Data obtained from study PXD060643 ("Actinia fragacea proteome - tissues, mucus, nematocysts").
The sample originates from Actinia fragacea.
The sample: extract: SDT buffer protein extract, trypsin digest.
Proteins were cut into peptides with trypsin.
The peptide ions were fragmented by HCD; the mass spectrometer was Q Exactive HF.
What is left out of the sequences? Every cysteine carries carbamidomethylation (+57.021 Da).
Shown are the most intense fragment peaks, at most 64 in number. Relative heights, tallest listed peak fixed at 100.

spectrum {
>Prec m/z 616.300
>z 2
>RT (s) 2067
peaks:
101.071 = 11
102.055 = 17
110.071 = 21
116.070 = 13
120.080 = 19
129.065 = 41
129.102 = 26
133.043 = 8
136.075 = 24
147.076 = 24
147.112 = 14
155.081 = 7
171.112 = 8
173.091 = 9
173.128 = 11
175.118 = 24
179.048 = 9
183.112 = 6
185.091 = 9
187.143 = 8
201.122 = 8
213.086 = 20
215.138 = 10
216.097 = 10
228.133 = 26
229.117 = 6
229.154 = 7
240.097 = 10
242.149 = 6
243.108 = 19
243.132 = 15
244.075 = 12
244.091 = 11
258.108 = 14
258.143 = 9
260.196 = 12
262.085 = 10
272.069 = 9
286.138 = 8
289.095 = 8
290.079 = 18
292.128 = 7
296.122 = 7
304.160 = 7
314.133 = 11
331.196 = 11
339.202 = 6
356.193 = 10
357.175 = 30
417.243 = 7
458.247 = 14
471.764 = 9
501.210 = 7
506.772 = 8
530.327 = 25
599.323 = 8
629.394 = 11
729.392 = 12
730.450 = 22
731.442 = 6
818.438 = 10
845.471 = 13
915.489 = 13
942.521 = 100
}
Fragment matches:
mz,ion
102.055,a1
133.043,C(cam) immonium
175.118,y1
262.085,a2
272.069,b2-H2O
290.079,b2
296.122,PDT-H2O internal
304.160,y2
314.133,PDT internal
417.243,y3
471.764,y8++
530.327,y4
629.394,y5
845.471,y7
942.521,y8
Proposed peptide: ECPDTVLIER, probability 99%
PTMs: only the fixed ones | Molecular formula: C51H86N14O19S | Calculated monoisotopic mass: 1230.5914 Da | Share of listed intensity explained: 30% | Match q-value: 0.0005 | Source protein: Adenylate kinase 8-like (LOC116297731, A0A6P8I9Q3) | Observed mass: 1230.585 Da | Specificity: one end was not made by the enzyme | Stretches of unproven order: E1-C2, D4-T5